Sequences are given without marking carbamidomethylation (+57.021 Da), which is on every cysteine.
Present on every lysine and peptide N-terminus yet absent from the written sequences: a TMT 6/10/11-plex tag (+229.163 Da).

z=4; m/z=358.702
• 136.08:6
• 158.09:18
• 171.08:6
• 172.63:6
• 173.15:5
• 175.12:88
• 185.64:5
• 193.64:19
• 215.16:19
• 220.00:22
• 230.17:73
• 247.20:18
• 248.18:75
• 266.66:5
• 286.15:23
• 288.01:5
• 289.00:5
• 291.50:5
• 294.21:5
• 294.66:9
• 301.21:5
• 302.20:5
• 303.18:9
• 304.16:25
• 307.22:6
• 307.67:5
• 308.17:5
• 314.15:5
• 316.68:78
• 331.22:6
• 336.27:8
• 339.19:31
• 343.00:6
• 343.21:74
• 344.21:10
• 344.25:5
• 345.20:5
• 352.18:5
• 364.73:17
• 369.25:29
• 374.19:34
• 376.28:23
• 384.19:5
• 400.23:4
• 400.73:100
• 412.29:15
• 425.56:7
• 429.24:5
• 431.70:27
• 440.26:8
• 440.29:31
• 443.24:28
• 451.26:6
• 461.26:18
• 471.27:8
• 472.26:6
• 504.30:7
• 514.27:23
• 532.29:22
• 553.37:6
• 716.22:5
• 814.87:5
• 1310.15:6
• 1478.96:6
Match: RALDDTARER, confident
Modified residues: only the fixed ones; Theoretical neutral mass: 1430.7793 Da; Intensity explained: 57%; Backbone bonds with an ion: 7 of 9; Species: Homo sapiens; Observed mass: 1430.779 Da; Order not fixed by the main ion series: A2-L3, A7-R8
What each peak is: y1-NH3 158.09 | y1 175.12 | b1²⁺ 193.64 | whole tag 230.17 | y2-H2O 286.15 | y2 304.16 | y5-H2O²⁺ 307.67 | y5-NH3²⁺ 308.17 | y5²⁺ 316.68 | b4²⁺ 343.21 | y6²⁺ 374.19 | b5²⁺ 400.73 | y7²⁺ 431.70 | b2-NH3 440.29 | y3-NH3 443.24 | b6²⁺ 451.26 | y4-NH3 514.27 | b3-NH3 553.37

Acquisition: Organism: Homo sapiens. Peptides were generated by digestion with trypsin. Tandem mass spectra were obtained on Q Exactive by means of HCD fragmentation.